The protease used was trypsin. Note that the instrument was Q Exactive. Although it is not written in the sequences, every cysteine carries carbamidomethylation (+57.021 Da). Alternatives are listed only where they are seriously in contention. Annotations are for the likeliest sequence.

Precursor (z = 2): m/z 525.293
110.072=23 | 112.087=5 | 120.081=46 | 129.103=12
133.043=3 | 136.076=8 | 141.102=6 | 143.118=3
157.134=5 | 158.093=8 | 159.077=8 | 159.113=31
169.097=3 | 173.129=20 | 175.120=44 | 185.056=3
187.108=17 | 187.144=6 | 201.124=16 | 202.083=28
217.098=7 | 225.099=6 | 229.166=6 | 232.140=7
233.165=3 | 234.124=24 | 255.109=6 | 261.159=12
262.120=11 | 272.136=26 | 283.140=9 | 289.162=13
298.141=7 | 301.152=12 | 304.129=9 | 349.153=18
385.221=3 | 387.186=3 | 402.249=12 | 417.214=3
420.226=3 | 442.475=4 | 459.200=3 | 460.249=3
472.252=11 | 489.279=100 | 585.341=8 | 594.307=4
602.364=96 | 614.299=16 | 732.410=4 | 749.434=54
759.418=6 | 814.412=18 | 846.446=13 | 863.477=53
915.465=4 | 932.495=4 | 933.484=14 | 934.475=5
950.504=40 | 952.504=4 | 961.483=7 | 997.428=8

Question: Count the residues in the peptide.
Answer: Residues: 9.

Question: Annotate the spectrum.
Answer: 489.279 y4; 602.364 y5; 749.434 y6; 863.477 y7; 120.081 imm. F; 175.120 y1; 950.504 y8; 159.113 a2; 202.083 int(SN); 272.136 y2-NH3; 234.124 int(NF-CO); 173.129 int(LS-CO); 349.153 int(SNF); 187.108 b2; 201.124 int(LS); 933.484 y8-NH3; 846.446 y7-NH3; 289.162 y2; 402.249 y3; 261.159 int(FL); 301.152 b3; 262.120 int(NF); 472.252 y4-NH3; 283.140 b3-H2O; 585.341 y5-NH3; 158.093 y1-NH3; 112.087 imm. R-NH3; 932.495 y8-H2O; 732.410 y6-NH3; 169.097 b2-H2O; 233.165 int(FL-CO); 385.221 y3-NH3

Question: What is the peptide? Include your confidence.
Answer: VSNFLSINR
Conf.: very high

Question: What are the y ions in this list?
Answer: y1, y2, y3, y4, y5, y6, y7 and y8.

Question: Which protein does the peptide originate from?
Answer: Ribosome-binding factor A (rbfA, A0A0B7H1K7, Treponema phagedenis), residues 31 to 39; the same sequence is also encoded elsewhere (other genes: 1).

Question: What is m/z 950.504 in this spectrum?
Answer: You are looking at y8 at m/z 950.504, which corresponds to the last 8 residues (SNFLSINR), charge 1+.